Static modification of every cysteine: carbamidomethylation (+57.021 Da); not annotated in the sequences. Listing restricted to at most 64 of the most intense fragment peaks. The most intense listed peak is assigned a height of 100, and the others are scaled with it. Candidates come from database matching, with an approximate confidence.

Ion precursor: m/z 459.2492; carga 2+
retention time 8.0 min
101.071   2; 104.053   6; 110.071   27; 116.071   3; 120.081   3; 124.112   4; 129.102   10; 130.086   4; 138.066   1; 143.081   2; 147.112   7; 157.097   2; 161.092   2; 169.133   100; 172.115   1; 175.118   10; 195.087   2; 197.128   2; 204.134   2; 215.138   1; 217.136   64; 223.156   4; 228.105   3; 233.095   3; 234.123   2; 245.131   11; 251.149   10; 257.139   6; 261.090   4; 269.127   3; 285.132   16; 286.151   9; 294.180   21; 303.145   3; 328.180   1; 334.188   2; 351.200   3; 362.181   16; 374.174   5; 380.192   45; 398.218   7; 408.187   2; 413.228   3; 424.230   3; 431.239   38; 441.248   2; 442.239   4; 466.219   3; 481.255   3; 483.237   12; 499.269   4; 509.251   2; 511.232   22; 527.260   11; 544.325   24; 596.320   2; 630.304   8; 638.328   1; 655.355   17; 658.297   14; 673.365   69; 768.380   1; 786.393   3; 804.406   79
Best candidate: LMELHFK
Confidence: 0.99
Molecular formula: C43H68N10O10S
Calculated mass: 916.4841 Da
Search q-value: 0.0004
Precursor neutral mass: 916.484 Da
Residues whose order the peaks leave open: none
Peaks accounted for: 804.41 y6; 673.37 y5; 217.14 a2; 380.19 int ELH; 431.24 y3; 110.07 imm. H; 544.33 y4; 511.23 int MELH; 294.18 y2; 655.36 y5-H2O; 362.18 int ELH-H2O; 285.13 int HF; 245.13 b2; 527.26 int ELHF; 129.10 y1-H2O; 251.15 int LH; 398.22 int LHF; 147.11 y1; 104.05 imm. M; 257.14 int HF-CO; 374.17 b3; 261.09 int ME; 130.09 y1-NH3; 223.16 int LH-CO; 786.39 y6-H2O; 413.23 y3-H2O; 120.08 imm. F; 233.10 int ME-CO; 328.18 y5-H2O(2+)

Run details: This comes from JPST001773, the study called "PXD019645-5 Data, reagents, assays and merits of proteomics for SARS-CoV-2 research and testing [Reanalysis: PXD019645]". Proteolysis: trypsin. What were the spectra measured on? Orbitrap Fusion Lumos.